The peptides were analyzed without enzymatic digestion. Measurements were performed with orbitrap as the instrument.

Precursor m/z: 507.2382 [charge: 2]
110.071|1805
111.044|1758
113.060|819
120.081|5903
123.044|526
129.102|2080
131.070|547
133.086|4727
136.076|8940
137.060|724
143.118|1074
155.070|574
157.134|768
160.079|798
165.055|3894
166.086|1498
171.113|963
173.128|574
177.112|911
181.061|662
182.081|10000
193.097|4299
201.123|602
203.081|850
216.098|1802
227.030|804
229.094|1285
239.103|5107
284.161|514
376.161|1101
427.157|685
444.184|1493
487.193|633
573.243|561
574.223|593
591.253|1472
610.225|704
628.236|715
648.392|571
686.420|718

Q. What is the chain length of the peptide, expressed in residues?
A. 9 residues long.

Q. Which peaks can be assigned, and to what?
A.
120.081: imm(F)
136.076: imm(Y)
143.118: internal LG-CO
171.113: internal LG
182.081: y1
216.098: b2
229.094: internal NN
239.103: y2
376.161: internal NNF
427.157: b4-NH3
444.184: b4
573.243: b5-H2O
574.223: b5-NH3
591.253: b5

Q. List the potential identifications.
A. SQNNFALGY (99%)

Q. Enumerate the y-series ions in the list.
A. y1 and y2.

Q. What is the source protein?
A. Non-selective voltage-gated ion channel VDAC3 (VDAC3, Q9Y277), residues 165 to 173.